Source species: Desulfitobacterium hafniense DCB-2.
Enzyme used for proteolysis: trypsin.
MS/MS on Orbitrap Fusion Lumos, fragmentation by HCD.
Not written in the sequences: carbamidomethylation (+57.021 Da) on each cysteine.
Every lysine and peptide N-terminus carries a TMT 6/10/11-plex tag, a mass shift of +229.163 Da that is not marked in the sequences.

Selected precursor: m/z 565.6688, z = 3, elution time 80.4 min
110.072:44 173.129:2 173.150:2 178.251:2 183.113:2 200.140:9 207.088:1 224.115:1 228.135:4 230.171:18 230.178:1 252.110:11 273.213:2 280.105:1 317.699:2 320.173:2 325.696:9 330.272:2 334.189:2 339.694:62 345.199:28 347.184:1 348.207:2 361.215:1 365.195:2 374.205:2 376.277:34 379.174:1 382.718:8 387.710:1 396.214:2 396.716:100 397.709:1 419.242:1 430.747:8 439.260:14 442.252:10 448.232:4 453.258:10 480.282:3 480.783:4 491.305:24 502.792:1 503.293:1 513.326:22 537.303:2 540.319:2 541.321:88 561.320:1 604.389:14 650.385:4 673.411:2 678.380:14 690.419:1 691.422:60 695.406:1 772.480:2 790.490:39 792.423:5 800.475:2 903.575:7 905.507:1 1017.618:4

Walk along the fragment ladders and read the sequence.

The neutral mass is 1693.985 Da for the 3+ precursor at m/z 565.6688.

y ladder, starting at 19.018 for water plus a proton, read from the C-terminus:
y1 376.277: +357.259 = K(+229.16)
y2 491.305: +115.028 = D
y3 604.389: +113.084 = L/I
y4 691.422: +87.033 = S
y5 790.490: +99.068 = V
y6 903.575: +113.085 = L/I
y7 1017.618: +114.043 = N
Interval from the last y ion to the full peptide (MH+): 677.37 = a gap of unknown composition

b ions in order from the N-terminus, measured from a proton (1.007):
b1 345.199: +344.192 = D with the terminal +229.16
b2 442.252: +97.053 = P
b3 541.321: +99.069 = V
b4 678.380: +137.059 = H
b5 792.423: +114.043 = N
b6 905.507: +113.084 = L/I

Assigned peptide DPVHNIVSIDK, theoretical mass 1693.977 Da. Telling L from I takes more than these masses.

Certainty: 0.99
Peak annotations: 376.277 [y_1]; 491.305 [y_2]; 604.389 [y_3]; 691.422 [y_4]; 790.490 [y_5]; 903.575 [y_6]; 1017.618 [y_7]; 345.199 [b_1]; 442.252 [b_2]; 541.321 [b_3]; 678.380 [b_4]; 339.694 [b_4++]; 792.423 [b_5]; 396.716 [b_5++]; 905.507 [b_6]; 453.258 [b_6++]; 502.792 [b_7++]; 673.411 [y_4-H2O]; 772.480 [y_5-H2O]; 387.710 [b_5-H2O++]; 537.303 [b_8-H2O++]; 513.326 [a_3]; 650.385 [a_4]; 200.140 [internal NI-CO]; 224.115 [internal HN-CO]; 228.135 [internal NI]; 252.110 [internal HN]; 334.189 [internal PVH]; 365.195 [internal HNI]; 448.232 [internal PVHN]; 561.320 [internal PVHNI]; 110.072 [H immonium]; 230.171 [tag ion]; 503.293 [b_7++ isotope]